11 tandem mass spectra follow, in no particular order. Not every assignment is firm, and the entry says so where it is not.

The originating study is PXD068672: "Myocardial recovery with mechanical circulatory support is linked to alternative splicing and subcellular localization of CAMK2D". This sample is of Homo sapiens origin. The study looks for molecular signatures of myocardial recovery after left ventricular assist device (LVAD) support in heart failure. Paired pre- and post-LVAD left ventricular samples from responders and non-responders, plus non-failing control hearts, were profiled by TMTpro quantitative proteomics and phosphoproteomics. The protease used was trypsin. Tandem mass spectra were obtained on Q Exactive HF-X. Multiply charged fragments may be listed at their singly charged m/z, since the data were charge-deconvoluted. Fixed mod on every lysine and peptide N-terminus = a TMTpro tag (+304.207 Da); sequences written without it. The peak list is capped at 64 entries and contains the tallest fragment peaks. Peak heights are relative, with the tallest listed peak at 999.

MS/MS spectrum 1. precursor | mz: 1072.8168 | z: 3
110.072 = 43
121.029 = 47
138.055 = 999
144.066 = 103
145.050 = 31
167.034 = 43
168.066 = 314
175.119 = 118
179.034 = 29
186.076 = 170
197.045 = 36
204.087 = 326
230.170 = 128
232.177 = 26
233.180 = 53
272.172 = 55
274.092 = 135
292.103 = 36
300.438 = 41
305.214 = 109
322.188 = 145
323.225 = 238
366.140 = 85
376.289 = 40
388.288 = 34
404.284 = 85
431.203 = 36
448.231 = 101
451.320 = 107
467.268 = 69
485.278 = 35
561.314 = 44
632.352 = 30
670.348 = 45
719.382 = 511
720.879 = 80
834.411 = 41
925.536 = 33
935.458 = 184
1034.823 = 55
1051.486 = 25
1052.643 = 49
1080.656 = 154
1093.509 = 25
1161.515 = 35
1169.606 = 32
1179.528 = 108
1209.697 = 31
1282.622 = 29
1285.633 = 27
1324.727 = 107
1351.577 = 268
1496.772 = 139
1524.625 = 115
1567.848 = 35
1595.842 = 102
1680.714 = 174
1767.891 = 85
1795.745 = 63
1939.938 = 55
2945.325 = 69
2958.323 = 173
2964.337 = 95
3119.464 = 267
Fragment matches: 175.119 y1 | 322.188 y2 | 404.284 b1 | 1080.656 b4 | 1209.697 b5 | 1324.727 b6 | 1496.772 b8 | 1595.842 b9 | 1767.891 b11 | 1939.938 b13 | 448.231 y4-H3PO4 | 561.314 y5-H3PO4 | 632.352 y6-H3PO4 | 719.382 y7-H3PO4 | 834.411 y8-H3PO4 | 935.458 y9-H3PO4 | 1179.528 y11-H3PO4 | 1351.577 y13-H3PO4 | 376.289 a1 | 1567.848 a9 | 305.214 intact tag
Possible sequences:
#1 VKEDEDDGVGDGDEDTDSAIGS[Phospho]FR [almost certain]
PTMs: phosphorylation on S22; Theoretical neutral mass: 3215.4277 Da; Precursor mass error: +0.3 ppm

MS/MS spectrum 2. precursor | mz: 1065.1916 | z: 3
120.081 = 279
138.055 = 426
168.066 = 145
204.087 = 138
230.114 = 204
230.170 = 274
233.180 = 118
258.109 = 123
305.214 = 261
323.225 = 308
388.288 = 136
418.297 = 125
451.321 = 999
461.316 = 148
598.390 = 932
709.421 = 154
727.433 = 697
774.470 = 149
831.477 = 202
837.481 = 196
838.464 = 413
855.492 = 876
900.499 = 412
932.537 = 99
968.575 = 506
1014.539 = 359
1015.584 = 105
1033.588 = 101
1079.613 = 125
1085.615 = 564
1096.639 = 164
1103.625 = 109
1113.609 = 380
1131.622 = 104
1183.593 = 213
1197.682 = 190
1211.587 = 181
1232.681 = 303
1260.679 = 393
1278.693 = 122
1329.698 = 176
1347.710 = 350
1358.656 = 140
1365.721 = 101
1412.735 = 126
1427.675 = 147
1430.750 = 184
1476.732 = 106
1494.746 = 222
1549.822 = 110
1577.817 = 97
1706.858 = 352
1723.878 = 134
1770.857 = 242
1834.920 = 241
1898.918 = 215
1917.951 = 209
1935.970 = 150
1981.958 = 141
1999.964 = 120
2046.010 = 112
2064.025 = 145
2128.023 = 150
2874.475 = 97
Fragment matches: 451.321 y1 | 598.390 y2 | 727.433 y3 | 855.492 y4 | 968.575 y5 | 1096.639 y6 | 1197.682 y7 | 461.316 b1 | 831.477 b6 | 1211.587 b9 | 1358.656 b10 | 709.421 y3-H2O | 837.481 y4-H2O | 838.464 y4-NH3 | 1079.613 y6-NH3 | 900.499 b7-H3PO4 | 1014.539 b8-H3PO4 | 1113.609 b9-H3PO4 | 1260.679 b10-H3PO4 | 1347.710 b11-H3PO4 | 1427.675 b11-H2O | 1494.746 b12-H3PO4 | 1770.857 b14-H3PO4 | 1898.918 b15-H3PO4 | 1999.964 b16-H3PO4 | 2128.023 b17-H3PO4 | 1183.593 a9 | 230.114 int QT | 258.109 int EQ | 120.081 imm F | 305.214 intact tag
Possible sequences:
#1 RAGGANS[Phospho]NVFSM[Oxidation]FEQTQIQEFK [almost certain]
PTMs: phosphorylation on S7 and oxidation on M12; Theoretical neutral mass: 3192.5560 Da; Precursor mass error: -1.0 ppm

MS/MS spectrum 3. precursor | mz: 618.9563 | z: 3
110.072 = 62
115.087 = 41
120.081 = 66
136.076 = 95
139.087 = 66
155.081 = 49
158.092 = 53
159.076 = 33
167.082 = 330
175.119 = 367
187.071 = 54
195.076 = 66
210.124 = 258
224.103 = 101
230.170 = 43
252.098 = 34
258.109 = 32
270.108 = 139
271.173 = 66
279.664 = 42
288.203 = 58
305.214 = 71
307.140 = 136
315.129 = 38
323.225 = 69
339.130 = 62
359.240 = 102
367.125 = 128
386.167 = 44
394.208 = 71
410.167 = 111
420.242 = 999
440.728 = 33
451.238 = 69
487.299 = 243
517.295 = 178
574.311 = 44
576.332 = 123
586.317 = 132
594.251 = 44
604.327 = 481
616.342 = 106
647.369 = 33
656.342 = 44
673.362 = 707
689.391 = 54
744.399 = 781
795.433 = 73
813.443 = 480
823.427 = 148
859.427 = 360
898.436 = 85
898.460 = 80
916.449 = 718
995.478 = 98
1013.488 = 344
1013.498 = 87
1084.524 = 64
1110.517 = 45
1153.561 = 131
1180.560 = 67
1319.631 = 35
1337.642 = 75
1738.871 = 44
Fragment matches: 175.119 y1 | 288.203 y2 | 359.240 y3 | 487.299 y4 | 616.342 y5 | 673.362 y6 | 744.399 y7 | 859.427 y8 | 916.449 y9 | 1013.498 y10 | 420.242 b1 | 517.295 b2 | 604.327 b3 | 158.092 y1-NH3 | 271.173 y2-NH3 | 656.342 y6-NH3 | 898.436 y9-H2O | 1153.561 y12-H3PO4 | 1337.642 y14-H3PO4 | 586.317 b3-H2O | 898.460 b7-H3PO4 | 1013.488 b8-H3PO4 | 1084.524 b9-H3PO4 | 576.332 a3 | 155.081 int PG | 159.076 int SA | 187.071 int DA | 258.109 int EQ | 270.108 int PGD | 315.129 int GEQ | 386.167 int AGEQ | 305.214 intact tag
Possible sequences:
#1 DPSAS[Phospho]PGDAGEQAIR [almost certain]
PTMs: phosphorylation on S5; Theoretical neutral mass: 1853.8481 Da; Precursor mass error: -0.6 ppm

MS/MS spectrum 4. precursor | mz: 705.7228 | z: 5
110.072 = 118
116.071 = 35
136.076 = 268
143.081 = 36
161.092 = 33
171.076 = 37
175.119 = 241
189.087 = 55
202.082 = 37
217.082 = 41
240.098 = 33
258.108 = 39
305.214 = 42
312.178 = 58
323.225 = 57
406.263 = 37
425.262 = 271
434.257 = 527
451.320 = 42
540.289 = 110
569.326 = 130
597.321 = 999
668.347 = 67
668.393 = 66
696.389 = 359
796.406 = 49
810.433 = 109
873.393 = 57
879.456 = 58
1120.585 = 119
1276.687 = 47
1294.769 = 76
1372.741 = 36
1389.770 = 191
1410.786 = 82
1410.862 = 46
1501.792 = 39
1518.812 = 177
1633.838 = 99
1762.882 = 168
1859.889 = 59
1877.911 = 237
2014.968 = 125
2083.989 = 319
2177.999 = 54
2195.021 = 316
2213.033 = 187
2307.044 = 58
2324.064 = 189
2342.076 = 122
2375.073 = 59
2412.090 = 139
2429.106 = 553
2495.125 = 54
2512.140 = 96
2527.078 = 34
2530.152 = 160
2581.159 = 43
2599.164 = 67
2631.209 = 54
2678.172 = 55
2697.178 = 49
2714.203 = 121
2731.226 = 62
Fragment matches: 175.119 y1 | 312.178 y2 | 425.262 y3 | 540.289 y4 | 668.347 y5 | 796.406 y6 | 1120.585 y9 | 1276.687 y10 | 1389.770 y11 | 1518.812 y12 | 1633.838 y13 | 1762.882 y14 | 1877.911 y15 | 2014.968 y16 | 2527.078 y20 | 434.257 b1 | 597.321 b2 | 696.389 b3 | 810.433 b4 | 1372.741 y11-NH3 | 1501.792 y12-NH3 | 1859.889 y15-H2O | 2083.989 y17-H3PO4 | 2213.033 y18-H3PO4 | 2342.076 y19-H3PO4 | 2429.106 y20-H3PO4 | 2530.152 y21-H3PO4 | 2731.226 y23-H3PO4 | 879.456 b5-H2O | 2307.044 b17-H3PO4 | 2631.209 b20-H3PO4 | 406.263 a1 | 569.326 a2 | 668.393 a3 | 161.092 int ST-CO | 171.076 int ST-H2O | 189.087 int ST | 202.082 int NS | 217.082 int SE | 110.072 imm H | 136.076 imm Y | 305.214 intact tag
Possible sequences:
#1 EYVNSTSEES[Phospho]HDEDEIRPVQQQDLHR [about even]
#2 EYVNSTS[Phospho]EESHDEDEIRPVQQQDLHR [about even]
#3 EYVNS[Phospho]TSEESHDEDEIRPVQQQDLHR [less likely]
Too few site-determining ions to place the modification firmly.

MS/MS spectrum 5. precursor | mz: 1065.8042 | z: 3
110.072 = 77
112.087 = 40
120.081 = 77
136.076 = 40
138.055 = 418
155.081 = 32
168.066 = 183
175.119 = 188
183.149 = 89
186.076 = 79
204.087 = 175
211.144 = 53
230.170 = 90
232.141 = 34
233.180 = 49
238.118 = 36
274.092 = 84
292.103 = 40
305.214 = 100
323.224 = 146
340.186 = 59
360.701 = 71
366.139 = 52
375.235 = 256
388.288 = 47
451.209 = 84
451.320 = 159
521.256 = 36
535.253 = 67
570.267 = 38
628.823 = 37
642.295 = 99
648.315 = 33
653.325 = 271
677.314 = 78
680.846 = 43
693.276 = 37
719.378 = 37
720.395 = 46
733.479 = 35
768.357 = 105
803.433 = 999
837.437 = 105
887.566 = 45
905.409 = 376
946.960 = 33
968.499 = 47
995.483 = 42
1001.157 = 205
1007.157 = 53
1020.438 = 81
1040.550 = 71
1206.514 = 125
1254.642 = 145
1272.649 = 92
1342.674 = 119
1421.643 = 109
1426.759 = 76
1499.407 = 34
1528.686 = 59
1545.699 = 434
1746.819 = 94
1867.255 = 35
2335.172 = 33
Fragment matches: 175.119 y1 | 375.235 y3 | 653.325 y5 | 768.357 y6 | 905.409 y7 | 1020.438 y8 | 1206.514 y9 | 1545.699 y12 | 720.395 b4 | 360.701 b4++ | 451.209 b5++ | 535.253 b7++ | 803.433 b5-H3PO4 | 1272.649 b10-H3PO4 | 183.149 int IP-CO | 211.144 int IP | 340.186 int PLE | 110.072 imm H | 112.087 imm R-NH3 | 136.076 imm Y | 305.214 intact tag
Possible sequences:
#1 SGRDT[Phospho]PASVDS[Phospho]IPLEWDHDYDLSR [highly likely]
PTMs: phosphorylation on T5 and phosphorylation on S11; Theoretical neutral mass: 3194.3920 Da; Precursor mass error: -0.4 ppm

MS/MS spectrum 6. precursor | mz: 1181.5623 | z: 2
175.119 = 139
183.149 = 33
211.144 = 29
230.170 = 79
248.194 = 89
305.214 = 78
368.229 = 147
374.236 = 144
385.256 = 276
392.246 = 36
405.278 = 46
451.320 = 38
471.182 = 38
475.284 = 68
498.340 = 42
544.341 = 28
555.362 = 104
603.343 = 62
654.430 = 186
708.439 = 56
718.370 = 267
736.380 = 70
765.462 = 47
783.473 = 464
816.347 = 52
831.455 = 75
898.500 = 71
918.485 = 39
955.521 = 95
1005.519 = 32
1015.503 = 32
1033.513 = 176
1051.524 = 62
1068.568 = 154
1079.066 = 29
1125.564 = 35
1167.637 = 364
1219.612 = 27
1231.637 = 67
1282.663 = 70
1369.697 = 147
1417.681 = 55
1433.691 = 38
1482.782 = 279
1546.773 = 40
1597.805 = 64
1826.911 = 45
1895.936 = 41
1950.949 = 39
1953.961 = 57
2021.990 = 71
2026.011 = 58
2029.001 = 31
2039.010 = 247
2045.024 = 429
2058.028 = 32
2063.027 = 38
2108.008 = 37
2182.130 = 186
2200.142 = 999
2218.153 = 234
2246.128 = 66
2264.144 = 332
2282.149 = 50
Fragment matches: 175.119 y1 | 385.256 y3 | 498.340 y4 | 555.362 y5 | 654.430 y6 | 783.473 y7 | 898.500 y8 | 1231.637 y11 | 1433.691 y13 | 1546.773 y14 | 392.246 b1 | 816.347 b4 | 368.229 y3-NH3 | 765.462 y7-H2O | 1068.568 y10-CH4SO | 1167.637 y11-CH4SO | 1282.663 y12-CH4SO | 1369.697 y13-CH4SO | 1482.782 y14-CH4SO | 1597.805 y15-CH4SO | 475.284 b2-H3PO4 | 603.343 b3-H3PO4 | 718.370 b4-H3PO4 | 831.455 b5-H3PO4 | 918.485 b6-H3PO4 | 1033.513 b7-H3PO4 | 1219.612 b9-H3PO4 | 305.214 intact tag
Possible sequences:
#1 ST[Phospho]QDLSDVSM[Oxidation]DEVGIPLR [about even]
#2 S[Phospho]TQDLSDVSM[Oxidation]DEVGIPLR [about even]
Too few site-determining ions to place the modification firmly.

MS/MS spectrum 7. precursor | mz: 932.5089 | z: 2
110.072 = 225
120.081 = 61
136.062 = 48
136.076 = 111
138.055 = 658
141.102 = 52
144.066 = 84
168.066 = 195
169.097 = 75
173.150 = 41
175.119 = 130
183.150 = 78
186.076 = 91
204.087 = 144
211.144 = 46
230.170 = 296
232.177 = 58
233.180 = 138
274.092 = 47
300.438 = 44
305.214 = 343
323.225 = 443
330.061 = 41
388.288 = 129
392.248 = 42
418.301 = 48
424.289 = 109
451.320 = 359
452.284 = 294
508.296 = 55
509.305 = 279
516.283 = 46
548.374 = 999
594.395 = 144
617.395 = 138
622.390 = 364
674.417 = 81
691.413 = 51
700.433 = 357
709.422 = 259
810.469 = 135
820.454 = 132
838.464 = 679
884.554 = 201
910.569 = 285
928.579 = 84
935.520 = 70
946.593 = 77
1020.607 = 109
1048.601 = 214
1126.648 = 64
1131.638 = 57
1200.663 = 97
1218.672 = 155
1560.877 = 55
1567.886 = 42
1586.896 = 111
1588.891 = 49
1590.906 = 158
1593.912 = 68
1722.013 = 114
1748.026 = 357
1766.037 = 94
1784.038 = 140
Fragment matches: 451.320 y1 | 548.374 y2 | 452.284 b1 | 509.305 b2 | 622.390 b3 | 709.422 b4 | 838.464 b5 | 935.520 b6 | 1048.601 b7 | 617.395 y3-H3PO4 | 928.579 y6-H3PO4 | 691.413 b4-H2O | 820.454 b5-H2O | 1131.638 b8-H2O | 1218.672 b9-H3PO4 | 424.289 a1 | 594.395 a3 | 810.469 a5 | 1020.607 a7 | 183.150 int PL-CO | 211.144 int PL | 120.081 imm F | 305.214 intact tag
Possible sequences:
#1 FGISEPLTS[Phospho]PK [almost certain]
PTMs: phosphorylation on S9; Theoretical neutral mass: 1863.0040 Da; Precursor mass error: -0.4 ppm

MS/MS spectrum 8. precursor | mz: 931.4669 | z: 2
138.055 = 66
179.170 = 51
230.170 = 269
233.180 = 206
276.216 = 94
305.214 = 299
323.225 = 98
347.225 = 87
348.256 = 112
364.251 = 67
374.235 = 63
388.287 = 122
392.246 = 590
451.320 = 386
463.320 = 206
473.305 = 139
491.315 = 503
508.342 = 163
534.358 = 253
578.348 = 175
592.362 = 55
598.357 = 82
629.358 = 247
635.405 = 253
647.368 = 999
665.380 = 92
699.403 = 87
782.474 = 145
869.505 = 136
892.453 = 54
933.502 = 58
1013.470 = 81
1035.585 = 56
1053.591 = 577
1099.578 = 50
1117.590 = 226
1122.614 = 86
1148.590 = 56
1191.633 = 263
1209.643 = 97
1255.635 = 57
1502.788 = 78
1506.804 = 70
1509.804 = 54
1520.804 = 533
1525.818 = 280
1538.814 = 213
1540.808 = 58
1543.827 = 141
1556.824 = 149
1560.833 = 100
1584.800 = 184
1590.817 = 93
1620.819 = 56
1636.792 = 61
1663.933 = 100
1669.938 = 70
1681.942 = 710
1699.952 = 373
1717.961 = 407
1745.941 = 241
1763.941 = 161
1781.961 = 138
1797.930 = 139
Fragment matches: 451.320 y1 | 598.357 y2 | 699.403 y3 | 933.502 y5 | 1117.590 y7 | 392.246 b1 | 491.315 b2 | 578.348 b3 | 534.358 y2-CH4SO | 635.405 y3-CH4SO | 782.474 y4-CH4SO | 869.505 y5-CH4SO | 1053.591 y7-CH4SO | 1099.578 y7-H2O | 473.305 b2-H2O | 647.368 b4-H3PO4 | 364.251 a1 | 463.320 a2 | 305.214 intact tag
Possible sequences:
#1 SVSS[Phospho]PSSFTM[Oxidation]K [highly likely]
#2 SVSSPS[Phospho]SFTM[Oxidation]K [less likely]
Too few site-determining ions to place the modification firmly.
PTMs: phosphorylation on S4 and oxidation on M10; Theoretical neutral mass: 1860.9190 Da; Precursor mass error: +0.2 ppm

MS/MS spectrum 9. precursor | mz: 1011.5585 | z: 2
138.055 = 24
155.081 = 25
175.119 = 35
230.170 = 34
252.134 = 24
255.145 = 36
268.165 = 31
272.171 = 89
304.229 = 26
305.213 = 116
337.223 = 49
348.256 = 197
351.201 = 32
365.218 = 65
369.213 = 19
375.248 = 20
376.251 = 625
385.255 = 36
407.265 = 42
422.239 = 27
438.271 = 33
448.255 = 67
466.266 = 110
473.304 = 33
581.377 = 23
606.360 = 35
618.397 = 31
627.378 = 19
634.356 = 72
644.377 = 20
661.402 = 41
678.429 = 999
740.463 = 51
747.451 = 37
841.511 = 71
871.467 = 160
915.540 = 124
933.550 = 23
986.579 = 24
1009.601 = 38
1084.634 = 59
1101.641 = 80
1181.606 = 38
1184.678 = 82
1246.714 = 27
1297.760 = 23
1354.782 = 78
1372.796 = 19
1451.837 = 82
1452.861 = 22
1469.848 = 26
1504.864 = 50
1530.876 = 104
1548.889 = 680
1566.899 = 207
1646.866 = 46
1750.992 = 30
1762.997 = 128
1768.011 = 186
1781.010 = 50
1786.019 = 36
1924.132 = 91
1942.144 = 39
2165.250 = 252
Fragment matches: 175.119 y1 | 272.171 y2 | 385.255 y3 | 581.377 y5 | 678.429 y6 | 1181.606 y11 | 1646.866 y16 | 376.251 b1 | 473.304 b2 | 627.378 b4 | 740.463 b5 | 841.511 b6 | 1009.601 b8 | 255.145 y2-NH3 | 661.402 y6-NH3 | 747.451 y7-H3PO4 | 915.540 y9-H3PO4 | 986.579 y10-H3PO4 | 1184.678 y12-H3PO4 | 1297.760 y13-H3PO4 | 1354.782 y14-H3PO4 | 1451.837 y15-H3PO4 | 1548.889 y16-H3PO4 | 1246.714 b11-H3PO4 | 348.256 a1 | 155.081 int PG | 252.134 int PPG | 268.165 int PGL | 365.218 int PPGL | 369.213 int PGLT | 407.265 int PPVL | 466.266 int PPGLT | 305.213 intact tag
Possible sequences:
#1 APPGLTPAPAS[Phospho]PPVLPR [almost certain]
PTMs: phosphorylation on S11; Theoretical neutral mass: 2021.1036 Da; Precursor mass error: -0.5 ppm

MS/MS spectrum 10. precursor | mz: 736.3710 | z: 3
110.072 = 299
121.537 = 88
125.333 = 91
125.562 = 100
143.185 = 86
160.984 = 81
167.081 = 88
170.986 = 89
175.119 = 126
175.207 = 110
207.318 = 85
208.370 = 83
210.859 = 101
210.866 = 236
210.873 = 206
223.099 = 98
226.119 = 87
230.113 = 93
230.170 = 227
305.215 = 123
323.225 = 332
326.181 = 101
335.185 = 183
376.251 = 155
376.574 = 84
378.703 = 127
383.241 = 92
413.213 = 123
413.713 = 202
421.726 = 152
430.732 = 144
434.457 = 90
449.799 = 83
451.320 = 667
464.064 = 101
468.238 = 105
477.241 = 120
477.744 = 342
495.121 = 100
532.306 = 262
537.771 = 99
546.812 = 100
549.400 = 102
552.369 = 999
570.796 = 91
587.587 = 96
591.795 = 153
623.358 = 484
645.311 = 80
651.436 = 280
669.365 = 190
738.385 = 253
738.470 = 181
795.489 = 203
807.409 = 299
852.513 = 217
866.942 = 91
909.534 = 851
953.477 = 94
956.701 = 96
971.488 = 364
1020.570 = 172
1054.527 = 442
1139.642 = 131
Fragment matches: 451.320 y1 | 552.369 y2 | 651.436 y3 | 738.470 y4 | 795.489 y5 | 852.513 y6 | 909.534 y7 | 376.251 b1 | 1020.570 y8-NH3 | 532.306 b3-H3PO4 | 669.365 b4-H3PO4 | 335.185 b4-H3PO4++ | 378.703 b5-H3PO4++ | 971.488 b7-H3PO4 | 230.113 int QT | 110.072 imm H | 305.215 intact tag
Possible sequences:
#1 ASS[Phospho]HSSQTQGGGSVTK [about even]
#2 AS[Phospho]SHSSQTQGGGSVTK [less likely]
Too few site-determining ions to place the modification firmly.

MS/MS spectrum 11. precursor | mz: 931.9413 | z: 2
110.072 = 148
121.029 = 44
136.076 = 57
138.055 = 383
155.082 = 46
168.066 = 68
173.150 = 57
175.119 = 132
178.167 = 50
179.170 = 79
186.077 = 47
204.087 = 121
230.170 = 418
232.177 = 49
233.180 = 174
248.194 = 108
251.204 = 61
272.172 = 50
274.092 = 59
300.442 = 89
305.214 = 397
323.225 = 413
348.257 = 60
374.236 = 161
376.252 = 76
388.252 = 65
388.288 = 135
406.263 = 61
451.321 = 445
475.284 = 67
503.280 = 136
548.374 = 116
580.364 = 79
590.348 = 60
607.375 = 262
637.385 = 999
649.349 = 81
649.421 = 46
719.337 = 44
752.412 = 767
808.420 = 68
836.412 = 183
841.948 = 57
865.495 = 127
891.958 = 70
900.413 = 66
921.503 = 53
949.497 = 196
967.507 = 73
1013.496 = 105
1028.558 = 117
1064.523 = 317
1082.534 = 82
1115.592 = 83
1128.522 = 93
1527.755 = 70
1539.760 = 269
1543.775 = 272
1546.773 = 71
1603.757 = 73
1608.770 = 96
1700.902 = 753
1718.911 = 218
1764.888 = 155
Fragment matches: 451.321 y1 | 580.364 y2 | 637.385 y3 | 752.412 y4 | 865.495 y5 | 1028.558 y6 | 1115.592 y7 | 503.280 b2-H3PO4 | 900.413 b5-H3PO4 | 1013.496 b6-H3PO4 | 1128.522 b7-H3PO4 | 136.076 imm Y | 305.214 intact tag
Possible sequences:
#1 S[Phospho]EM[Oxidation]SYIDGEK [almost certain]
PTMs: phosphorylation on S1 and oxidation on M3; Theoretical neutral mass: 1861.8666 Da; Precursor mass error: +0.8 ppm